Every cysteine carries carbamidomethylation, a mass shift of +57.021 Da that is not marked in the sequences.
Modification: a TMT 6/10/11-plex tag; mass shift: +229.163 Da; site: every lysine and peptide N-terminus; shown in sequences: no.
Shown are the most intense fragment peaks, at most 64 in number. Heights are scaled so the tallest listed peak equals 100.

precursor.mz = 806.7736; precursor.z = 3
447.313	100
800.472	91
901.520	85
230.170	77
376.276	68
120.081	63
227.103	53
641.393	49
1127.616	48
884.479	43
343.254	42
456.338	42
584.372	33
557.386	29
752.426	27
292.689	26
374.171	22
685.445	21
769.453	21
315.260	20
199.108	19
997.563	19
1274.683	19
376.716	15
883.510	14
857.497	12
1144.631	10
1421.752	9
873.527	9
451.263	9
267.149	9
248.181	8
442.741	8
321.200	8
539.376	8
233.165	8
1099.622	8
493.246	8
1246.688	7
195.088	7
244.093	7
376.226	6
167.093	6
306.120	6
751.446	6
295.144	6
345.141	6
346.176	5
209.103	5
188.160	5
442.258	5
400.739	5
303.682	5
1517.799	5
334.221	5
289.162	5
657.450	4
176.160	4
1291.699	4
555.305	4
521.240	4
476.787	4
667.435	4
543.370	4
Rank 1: ILTQDTPEFFIDQGHAK (99%)
Mods: only the fixed ones
Molecular formula: C105[13C]8H174N24[15N]2O32
Error: -0.3 ppm
Intensity explained: 91%
Bond coverage: 15 of 16
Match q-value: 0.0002
From protein: BPI fold-containing family B member 1 (BPIFB1, Q8TDL5)
Species: Homo sapiens
Residues whose order the peaks leave open: P7-E8
Interpreted peaks:
447.313  y2
800.472  b5
901.520  b6
230.170  whole tag
376.276  y1
120.081  F immonium
227.103  internal-PE
641.393  y4
1127.616  b8
884.479  y6
343.254  b1
456.338  b2
584.372  y3
557.386  b3
752.426  y5-NH3
292.689  y3²⁺
374.171  internal-PEF
685.445  b4
769.453  y5
315.260  a1
199.108  internal-TP
997.563  y7
1274.683  b9
376.716  y5-NH3²⁺
883.510  b6-H2O
1144.631  y8
1421.752  b10
873.527  a6
267.149  internal-FF-CO
442.741  y6²⁺
321.200  y4²⁺
539.376  b3-H2O
1099.622  a8
1246.688  a9
195.088  internal-GH
244.093  internal-QD
167.093  internal-GH-CO
295.144  internal-FF
345.141  internal-TQD
209.103  internal-HA
1517.799  y11
657.450  a4
1291.699  y9
521.240  internal-PEFF
667.435  b4-H2O

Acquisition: Source organism: Homo sapiens. Recorded for this sample: material: lung tissue; clinical group: never-smoker lung adenocarcinoma without EGFR or ALK alteration; extract: tryptic peptides, high-pH reversed-phase fraction, global proteome; fraction: 19. The peptides result from digestion with trypsin. Setup: Q Exactive, HCD.